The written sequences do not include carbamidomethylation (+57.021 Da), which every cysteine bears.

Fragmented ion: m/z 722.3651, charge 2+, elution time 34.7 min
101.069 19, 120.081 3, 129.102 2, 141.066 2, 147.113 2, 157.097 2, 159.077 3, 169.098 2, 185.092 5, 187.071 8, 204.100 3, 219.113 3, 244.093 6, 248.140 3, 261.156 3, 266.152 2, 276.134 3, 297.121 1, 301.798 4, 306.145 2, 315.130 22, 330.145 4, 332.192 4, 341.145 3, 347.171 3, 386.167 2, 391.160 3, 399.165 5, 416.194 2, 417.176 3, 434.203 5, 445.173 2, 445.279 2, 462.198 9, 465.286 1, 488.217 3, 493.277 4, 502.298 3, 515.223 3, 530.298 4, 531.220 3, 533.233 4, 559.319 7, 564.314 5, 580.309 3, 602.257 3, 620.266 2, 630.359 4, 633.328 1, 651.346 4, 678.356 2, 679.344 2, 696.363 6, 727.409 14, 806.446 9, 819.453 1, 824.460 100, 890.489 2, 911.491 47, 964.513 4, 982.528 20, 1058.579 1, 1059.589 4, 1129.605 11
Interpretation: ADQFASPPAGGLANK - 0.99
Mods: none
Calculated monoisotopic mass: 1442.7154 Da
Matched intensity: 76%
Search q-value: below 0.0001
Source protein: PRISE-like Rossmann-fold domain-containing protein (SMACR_01570, A0A8S8ZZ94)
Species: Sordaria macrospora
Order not shown by the fragments: A1-D2
Assigned peaks: Imm-F 120.081, y1-H2O 129.102, y1 147.113, int(SP-CO) 157.097, a2 159.077, int(PA) 169.098, int(SP) 185.092, b2 187.071, int(FA) 219.113, int(DQ) 244.093, int(QF-CO) 248.140, y2 261.156, int(PPA) 266.152, int(QF) 276.134, b3-H2O 297.121, int(FAS) 306.145, b3 315.130, y3 332.192, int(QFA) 347.171, int(DQF) 391.160, a4 434.203, b4-NH3 445.173, y4 445.279, b4 462.198, int(PPAGGL) 493.277, y5 502.298, b5-H2O 515.223, b5 533.233, y6 559.319, b6-H2O 602.257, b6 620.266, y7 630.359, y8 727.409, y9 824.460, y10 911.491, y11-H2O 964.513, y11 982.528, y12 1129.605

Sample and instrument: This sample is of Sordaria macrospora origin. Recorded for this sample: strain: R19027 (wild type); genotype: wild type; genome: PRJNA391581; material: mycelium; time: 7 days; medium: BMM liquid medium; method: trypsin digestion, pH 8. Cleavage enzyme: trypsin.